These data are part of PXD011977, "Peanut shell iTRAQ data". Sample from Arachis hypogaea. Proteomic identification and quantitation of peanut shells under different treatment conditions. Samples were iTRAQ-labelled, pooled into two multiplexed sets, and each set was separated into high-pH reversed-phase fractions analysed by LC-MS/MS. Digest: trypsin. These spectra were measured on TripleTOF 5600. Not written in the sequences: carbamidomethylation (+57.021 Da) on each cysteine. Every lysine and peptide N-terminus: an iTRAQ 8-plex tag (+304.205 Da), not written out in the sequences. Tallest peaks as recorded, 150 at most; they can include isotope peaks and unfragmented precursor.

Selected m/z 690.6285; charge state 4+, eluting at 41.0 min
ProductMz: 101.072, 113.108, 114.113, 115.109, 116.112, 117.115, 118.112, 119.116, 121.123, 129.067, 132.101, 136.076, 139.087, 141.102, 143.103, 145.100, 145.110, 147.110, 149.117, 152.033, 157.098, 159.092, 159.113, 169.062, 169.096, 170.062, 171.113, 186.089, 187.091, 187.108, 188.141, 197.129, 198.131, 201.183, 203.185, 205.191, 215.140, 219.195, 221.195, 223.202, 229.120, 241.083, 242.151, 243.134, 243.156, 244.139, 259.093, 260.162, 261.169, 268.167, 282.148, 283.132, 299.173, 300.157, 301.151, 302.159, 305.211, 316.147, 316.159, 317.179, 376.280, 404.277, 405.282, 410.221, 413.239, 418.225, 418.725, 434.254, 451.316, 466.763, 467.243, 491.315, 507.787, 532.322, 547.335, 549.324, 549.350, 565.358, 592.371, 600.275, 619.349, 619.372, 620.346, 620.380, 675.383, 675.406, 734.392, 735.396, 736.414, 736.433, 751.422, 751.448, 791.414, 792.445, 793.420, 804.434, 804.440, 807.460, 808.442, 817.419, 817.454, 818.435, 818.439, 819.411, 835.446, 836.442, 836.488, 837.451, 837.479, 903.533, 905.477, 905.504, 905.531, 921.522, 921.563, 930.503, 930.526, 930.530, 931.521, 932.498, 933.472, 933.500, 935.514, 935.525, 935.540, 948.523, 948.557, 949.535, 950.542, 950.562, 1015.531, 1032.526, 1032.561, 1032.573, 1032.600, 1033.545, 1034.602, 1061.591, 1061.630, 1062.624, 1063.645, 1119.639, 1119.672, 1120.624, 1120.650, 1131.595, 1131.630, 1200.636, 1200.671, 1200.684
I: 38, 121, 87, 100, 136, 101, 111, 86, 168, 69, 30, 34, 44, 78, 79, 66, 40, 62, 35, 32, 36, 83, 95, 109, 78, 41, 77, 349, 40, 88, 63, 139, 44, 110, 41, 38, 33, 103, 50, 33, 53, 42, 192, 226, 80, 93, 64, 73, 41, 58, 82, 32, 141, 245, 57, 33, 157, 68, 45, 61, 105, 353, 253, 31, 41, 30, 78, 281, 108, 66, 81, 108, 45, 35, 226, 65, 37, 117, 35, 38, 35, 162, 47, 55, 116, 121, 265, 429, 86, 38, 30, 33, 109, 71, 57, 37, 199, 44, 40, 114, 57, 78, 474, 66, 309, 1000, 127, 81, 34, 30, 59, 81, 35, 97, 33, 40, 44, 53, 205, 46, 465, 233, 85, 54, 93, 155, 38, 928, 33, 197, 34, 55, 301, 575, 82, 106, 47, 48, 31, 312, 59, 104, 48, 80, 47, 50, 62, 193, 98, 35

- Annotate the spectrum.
  101.072 -> Imm-Q | 113.108 -> reporter | 114.113 -> reporter | 115.109 -> reporter | 116.112 -> reporter | 117.115 -> reporter | 118.112 -> reporter | 119.116 -> reporter | 121.123 -> reporter | 159.092 -> Imm-W | 305.211 -> cleaved tag | 434.254 -> b(1) | 451.316 -> y(1) | 507.787 -> y(6)-H2O++ | 547.335 -> b(2) | 565.358 -> y(2) | 675.406 -> b(3) | 751.448 -> y(3) | 804.440 -> b(4) | 905.504 -> y(14)-NH3++ | 933.472 -> b(5) | 935.525 -> y(5) | 1015.531 -> b(6)-NH3 | 1032.561 -> b(6) | 1032.573 -> y(6) | 1131.630 -> b(7) | 1200.636 -> b(8)-H2O | 1200.671 -> y(8)

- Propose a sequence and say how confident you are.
  1. ELQEEVVSVELPAPPSWNK | confident, 99%
Probably co-isolated: VSGADTILGQI/2 at m/z 689.39, with 132.101 -> y(1) | 260.162 -> y(2) | 317.179 -> y(3) | 491.315 -> b(2) | 619.372 -> b(4) | 734.392 -> b(5) | 835.446 -> b(6) | 948.523 -> b(7)